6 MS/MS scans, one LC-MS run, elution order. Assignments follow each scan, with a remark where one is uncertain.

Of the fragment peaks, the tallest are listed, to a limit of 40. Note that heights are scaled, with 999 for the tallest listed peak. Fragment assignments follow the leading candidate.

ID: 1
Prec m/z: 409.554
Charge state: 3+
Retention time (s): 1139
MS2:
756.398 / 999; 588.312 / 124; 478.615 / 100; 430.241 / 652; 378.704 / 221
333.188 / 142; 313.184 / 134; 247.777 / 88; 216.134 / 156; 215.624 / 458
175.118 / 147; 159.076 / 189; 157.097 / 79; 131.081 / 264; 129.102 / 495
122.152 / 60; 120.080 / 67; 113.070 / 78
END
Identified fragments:
175.118,y1 +R
333.188,y3 +AS
430.241,y4 +P
215.624,y4^2
588.312,y6 +SA
756.398,y8 +PA
378.704,y8^2
159.076,b2 +AS
131.081,a2
216.134,int SK
313.184,int PSK
Sequence: ASPSKPASAPASR
P(correct): 99%
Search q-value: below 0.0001
Source protein: Microtubule-associated protein 4 (MAP4, P27816)
Order not shown by the fragments: A1-S2, P3-K5, P6-A7, S8-A9, A11-S12

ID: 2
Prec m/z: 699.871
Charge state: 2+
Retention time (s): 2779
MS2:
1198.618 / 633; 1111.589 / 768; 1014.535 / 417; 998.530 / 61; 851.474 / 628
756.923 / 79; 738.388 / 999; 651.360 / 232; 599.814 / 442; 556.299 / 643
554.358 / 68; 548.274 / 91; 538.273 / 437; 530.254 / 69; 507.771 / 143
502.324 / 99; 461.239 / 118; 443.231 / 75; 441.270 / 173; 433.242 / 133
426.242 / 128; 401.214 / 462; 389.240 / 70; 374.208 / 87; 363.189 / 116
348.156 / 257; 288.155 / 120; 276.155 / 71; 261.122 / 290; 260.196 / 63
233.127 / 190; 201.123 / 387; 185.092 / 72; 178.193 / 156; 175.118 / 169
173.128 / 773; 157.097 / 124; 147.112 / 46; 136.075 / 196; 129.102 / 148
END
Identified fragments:
175.118,y1 +R
401.214,y3 +PE
538.273,y4 +H
651.360,y5 +I
738.388,y6 +S
851.474,y7 +I
426.242,y7^2
1014.535,y8 +Y
507.771,y8^2
1111.589,y9 +P
556.299,y9^2
1198.618,y10 +S
599.814,y10^2
201.123,b2 +TV
288.155,b3 +S
548.274,b5 +PY
998.530,b9
173.128,a2
157.097,int SP-28
185.092,int SP
233.127,int PY-28
261.122,int PY
348.156,int SPY
374.208,int PYI
461.239,int SPYI
136.075,imm Y
Sequence: TVSPYISIHPER
P(correct): 99%
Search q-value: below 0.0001
Source protein: Integrin beta-8 (ITGB8, P26012)
Order not shown by the fragments: T1-V2, P10-E11

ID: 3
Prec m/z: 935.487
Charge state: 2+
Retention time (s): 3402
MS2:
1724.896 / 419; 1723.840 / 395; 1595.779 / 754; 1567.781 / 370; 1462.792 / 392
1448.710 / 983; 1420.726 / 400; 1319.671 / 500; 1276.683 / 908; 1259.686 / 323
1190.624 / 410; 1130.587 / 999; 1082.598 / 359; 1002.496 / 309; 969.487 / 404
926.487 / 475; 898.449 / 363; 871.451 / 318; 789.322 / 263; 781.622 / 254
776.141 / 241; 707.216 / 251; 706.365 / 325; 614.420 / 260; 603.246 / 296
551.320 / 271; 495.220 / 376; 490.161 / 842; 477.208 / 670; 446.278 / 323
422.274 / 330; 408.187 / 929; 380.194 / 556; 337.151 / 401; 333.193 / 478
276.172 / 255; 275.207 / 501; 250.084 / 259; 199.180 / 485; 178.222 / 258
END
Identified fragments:
275.207,y2 +KK
422.274,y3 +F
551.320,y4 +E
1276.683,y10
1462.792,y12 +SV
337.151,b4
408.187,b5 +A
495.220,b6 +S
1190.624,b12
1319.671,b13 +E
1448.710,b14 +E
1595.779,b15 +F
1723.840,b16 +K
1259.686,y10-17
871.451,y16-17^2
477.208,b6-18
380.194,a5
1567.781,a15
926.487,precursor-18^2
276.172,int FK
Sequence: (pyro)-QAGPASVPLRTEEEFKK
P(correct): 99%
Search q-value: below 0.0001
Source protein: Protein disulfide-isomerase A3 (PDIA3, P30101)
Order not shown by the fragments: Q1-P4, P8-E12

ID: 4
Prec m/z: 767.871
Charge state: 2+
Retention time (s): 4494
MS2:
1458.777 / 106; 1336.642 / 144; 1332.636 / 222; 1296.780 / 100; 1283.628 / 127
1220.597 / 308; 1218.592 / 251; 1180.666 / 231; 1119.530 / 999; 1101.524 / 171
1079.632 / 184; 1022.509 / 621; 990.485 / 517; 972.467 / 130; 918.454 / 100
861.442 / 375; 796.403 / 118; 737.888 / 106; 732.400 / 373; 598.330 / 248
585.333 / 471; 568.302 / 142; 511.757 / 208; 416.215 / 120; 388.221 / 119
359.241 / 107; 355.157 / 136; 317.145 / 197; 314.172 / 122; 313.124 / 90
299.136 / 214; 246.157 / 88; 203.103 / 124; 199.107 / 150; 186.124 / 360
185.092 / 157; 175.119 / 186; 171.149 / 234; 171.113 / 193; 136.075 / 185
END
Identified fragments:
175.119,y1 +R
246.157,y2 +A
359.241,y3 +L
585.333,y5 +PE
732.400,y6 +F
861.442,y7 +E
990.485,y8 +E
1119.530,y9 +E
1218.592,y10 +V
1332.636,y11 +N
203.103,b2 +TT
317.145,b3 +N
416.215,b4 +V
568.302,y5-17
972.467,y8-18
1101.524,y9-18
185.092,b2-18
299.136,b3-18
388.221,a4
314.172,int ELA
Sequence: TTNVEEEFPELAR
P(correct): 99%
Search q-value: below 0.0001
Source protein: Glycerophosphodiester phosphodiesterase domain-containing protein 5 (GDPD5, Q8WTR4)
Order not shown by the fragments: P9-E10

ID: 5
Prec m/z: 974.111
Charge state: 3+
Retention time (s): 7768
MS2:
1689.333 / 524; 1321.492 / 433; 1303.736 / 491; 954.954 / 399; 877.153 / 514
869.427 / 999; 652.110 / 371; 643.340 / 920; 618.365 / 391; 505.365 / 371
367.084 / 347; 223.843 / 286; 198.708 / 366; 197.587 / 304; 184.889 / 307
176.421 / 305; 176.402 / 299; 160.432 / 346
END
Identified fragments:
643.340,y7
869.427,y9 +PE
Sequence: WNSNDFIDAFASPVEAEGTPEPGAEAAK
P(correct): 60%

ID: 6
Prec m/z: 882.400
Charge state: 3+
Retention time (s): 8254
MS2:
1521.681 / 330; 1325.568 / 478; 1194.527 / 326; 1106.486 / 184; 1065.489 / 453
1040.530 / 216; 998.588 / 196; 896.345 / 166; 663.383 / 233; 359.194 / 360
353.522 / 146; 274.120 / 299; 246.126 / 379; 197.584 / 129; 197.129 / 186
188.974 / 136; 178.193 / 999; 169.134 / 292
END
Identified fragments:
663.383,y5
1065.489,y9
1194.527,y10 +E
1325.568,y11 +M
1521.681,y13 +PV
Sequence: YTFC(cam)PTGSPIPVMEGDDDIEVFR
P(correct): 60%

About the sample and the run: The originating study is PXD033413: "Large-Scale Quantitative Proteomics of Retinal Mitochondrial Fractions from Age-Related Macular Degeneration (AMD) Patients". Species of origin: Homo sapiens. Sample conditions: material: retinal pigment epithelium, organelle-enriched fraction; clinical group: no AMD (Minnesota Grading System stage 1). Protein cleavage by trypsin. What were the spectra measured on? Orbitrap Fusion Lumos.